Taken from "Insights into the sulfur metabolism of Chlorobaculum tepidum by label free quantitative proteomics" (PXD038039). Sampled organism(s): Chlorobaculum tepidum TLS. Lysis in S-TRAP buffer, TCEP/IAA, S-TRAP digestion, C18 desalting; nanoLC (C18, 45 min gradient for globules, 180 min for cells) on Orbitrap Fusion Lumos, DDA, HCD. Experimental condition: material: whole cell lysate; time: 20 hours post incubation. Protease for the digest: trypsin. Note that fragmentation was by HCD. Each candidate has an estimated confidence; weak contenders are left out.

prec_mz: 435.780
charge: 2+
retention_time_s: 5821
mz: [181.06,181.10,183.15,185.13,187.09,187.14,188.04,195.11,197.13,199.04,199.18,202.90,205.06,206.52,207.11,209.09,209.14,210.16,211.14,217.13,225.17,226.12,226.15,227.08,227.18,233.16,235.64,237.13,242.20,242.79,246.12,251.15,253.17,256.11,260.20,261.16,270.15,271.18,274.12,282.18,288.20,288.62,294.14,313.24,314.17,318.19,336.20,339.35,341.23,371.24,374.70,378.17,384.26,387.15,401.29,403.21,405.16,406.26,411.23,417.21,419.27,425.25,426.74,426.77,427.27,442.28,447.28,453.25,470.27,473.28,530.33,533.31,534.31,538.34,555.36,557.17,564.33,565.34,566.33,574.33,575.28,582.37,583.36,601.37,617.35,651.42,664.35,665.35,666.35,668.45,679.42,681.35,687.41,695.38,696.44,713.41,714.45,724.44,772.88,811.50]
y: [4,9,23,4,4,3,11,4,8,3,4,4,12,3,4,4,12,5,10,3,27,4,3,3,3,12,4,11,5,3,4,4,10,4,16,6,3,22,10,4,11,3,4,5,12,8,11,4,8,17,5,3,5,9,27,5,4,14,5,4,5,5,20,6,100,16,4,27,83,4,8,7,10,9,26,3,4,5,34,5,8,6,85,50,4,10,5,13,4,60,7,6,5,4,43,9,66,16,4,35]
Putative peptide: RLAELLR (prob. 60%) or RIAEIIR (prob. 40%)
Mass alone cannot separate the I and L versions.
Observed mass: 869.545 Da
Peaks accounted for (first sequence): 185.13 [internal LA], 199.18 [internal LL-CO], 227.18 [internal LL], 235.64 [b4^2], 242.20 [a2], 253.17 [b2-NH3], 271.18 [y2-NH3], 288.20 [y2], 313.24 [a3], 314.17 [internal LAE], 341.23 [b3], 384.26 [y3-NH3], 401.29 [y3], 426.77 [parent-H2O^2], 427.27 [parent-NH3^2], 442.28 [a4], 453.25 [b4-NH3], 470.27 [b4], 530.33 [y4], 555.36 [a5], 566.33 [b5-NH3], 583.36 [b5], 601.37 [y5], 668.45 [a6], 679.42 [b6-NH3], 696.44 [b6], 714.45 [y6]